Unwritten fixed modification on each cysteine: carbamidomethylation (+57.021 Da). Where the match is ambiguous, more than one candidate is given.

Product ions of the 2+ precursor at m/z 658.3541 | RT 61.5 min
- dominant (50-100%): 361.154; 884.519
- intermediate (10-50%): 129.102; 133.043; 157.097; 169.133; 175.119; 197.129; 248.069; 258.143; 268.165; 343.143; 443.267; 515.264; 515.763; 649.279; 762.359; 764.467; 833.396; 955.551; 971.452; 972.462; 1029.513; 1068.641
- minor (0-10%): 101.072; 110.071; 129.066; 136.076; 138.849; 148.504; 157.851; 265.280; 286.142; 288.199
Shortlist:
- CSLAPLKEELR	near certain, 99%
Monoisotopic mass: 1314.6966 Da; Precursor error: -2.2 ppm; Share of listed intensity explained: 44%; Backbone bonds with an ion: 5 of 10; Taxon: Mus musculus; Measured neutral mass: 1314.694 Da; Order taken from the database: C1-S2, P5-E9
Fragment annotation: a_1+ at 133.043 | y_1+ at 175.119 | b_2+ at 248.069 | internal KE at 258.143 | y_2+ at 288.199 | b_3-H2O+ at 343.143 | b_3+ at 361.154 | y_7+ at 884.519 | y_8+ at 955.551 | y_9+ at 1068.641

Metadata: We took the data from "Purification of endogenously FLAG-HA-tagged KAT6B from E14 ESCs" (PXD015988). The origin of the sample is Mus musculus. Experimental condition: strain: E14 embryonic stem cells; material: nuclear extract; genotype: endogenous N-terminal FLAG-HA-tagged Kat6b; treatment: FLAG affinity purification, bait KAT6B; extract: anti-FLAG pull-down eluate, in-gel trypsin digest. Proteins were proteolysed with trypsin. Spectra from Orbitrap Fusion Lumos, fragmentation method HCD.